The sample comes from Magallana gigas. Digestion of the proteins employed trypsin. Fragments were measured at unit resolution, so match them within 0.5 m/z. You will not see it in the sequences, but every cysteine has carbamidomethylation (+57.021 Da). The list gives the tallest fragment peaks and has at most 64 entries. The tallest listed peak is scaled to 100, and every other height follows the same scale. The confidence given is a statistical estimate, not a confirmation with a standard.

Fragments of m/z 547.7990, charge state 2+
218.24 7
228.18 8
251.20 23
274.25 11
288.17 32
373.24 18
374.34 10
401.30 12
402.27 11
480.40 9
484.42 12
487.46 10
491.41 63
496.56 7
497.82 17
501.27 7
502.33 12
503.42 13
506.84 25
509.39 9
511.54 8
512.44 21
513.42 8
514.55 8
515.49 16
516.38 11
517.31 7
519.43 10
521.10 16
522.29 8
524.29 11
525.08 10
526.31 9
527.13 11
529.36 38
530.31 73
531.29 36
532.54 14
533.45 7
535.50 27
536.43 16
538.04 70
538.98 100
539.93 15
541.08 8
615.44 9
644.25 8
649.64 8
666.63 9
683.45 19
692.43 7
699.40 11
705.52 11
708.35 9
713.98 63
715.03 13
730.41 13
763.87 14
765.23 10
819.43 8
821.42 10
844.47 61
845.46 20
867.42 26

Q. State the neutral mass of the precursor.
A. The m/z less the proton mass (1.00728), all multiplied by 2, is 1093.583 Da.

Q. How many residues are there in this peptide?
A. 9 amino acid residues.

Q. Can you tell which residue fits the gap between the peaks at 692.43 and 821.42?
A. Delta = 128.99; match: glutamate (E) (residue mass 129.04).

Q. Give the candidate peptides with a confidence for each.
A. {"IHNDLVEVR": "confident"}

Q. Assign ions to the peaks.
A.
ion	m/z
b2	251.20
y2	274.25
b4	480.40
y8^2+	491.41
y4	502.33
parent-18^2+	538.98
y5	615.44
b6	692.43
y6	730.41
b7	821.42
y7	844.47
y7 isotope	845.46

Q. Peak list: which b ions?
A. b2, b4, b6 and b7.

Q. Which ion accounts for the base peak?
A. The m/z 538.98 peak is parent-18^2+, meaning the whole peptide after loss of water.